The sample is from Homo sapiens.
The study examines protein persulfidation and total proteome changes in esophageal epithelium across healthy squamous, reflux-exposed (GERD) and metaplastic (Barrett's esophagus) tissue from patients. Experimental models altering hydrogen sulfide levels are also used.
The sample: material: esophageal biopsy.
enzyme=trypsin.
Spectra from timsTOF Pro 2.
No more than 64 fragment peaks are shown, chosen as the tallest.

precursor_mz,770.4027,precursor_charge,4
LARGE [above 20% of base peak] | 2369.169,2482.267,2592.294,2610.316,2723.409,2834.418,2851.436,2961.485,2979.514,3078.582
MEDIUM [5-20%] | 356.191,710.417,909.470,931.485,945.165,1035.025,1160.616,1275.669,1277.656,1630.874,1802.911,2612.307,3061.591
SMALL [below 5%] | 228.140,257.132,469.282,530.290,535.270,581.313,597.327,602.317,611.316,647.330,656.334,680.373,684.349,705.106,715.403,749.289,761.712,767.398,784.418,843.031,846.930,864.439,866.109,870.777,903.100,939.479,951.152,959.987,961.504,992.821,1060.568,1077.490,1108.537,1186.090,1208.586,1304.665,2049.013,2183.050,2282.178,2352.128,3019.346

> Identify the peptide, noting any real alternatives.
VQQLQISVDQHGDNLKN(deam)TKSEIAELNR
Probability correct: 0.90
Close rivals: VQQLQISVDQHGDN(deam)LKNTKSEIAELNR [0.05]

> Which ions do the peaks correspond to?
precursor (3078.582), y25 (2851.436), y25-NH3 (2834.418), y21 (2369.169), y26-H2O (2961.485), y24 (2723.409), y22 (2482.267), y26 (2979.514), y23-H2O (2592.294), y23 (2610.316), y10 (1160.616), y11 (1275.669), b3 (356.191), y8 (931.485), b6 (710.417), y14 (1630.874), y16 (1802.911), b5 (597.327), y25³⁺ (951.152), b17²⁺ (959.987), y19 (2183.050), y23³⁺ (870.777), y5 (602.317), y20 (2282.178), y17³⁺ (647.330), b4 (469.282), y15-H2O²⁺ (864.439), y6 (715.403), y17-H2O²⁺ (961.504), y9²⁺ (530.290), y21-NH3 (2352.128)

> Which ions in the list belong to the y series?
y5, y6, y8, y9, y10, y11, y14, y16, y17, y19, y20, y21, y22, y23, y24, y25 and y26.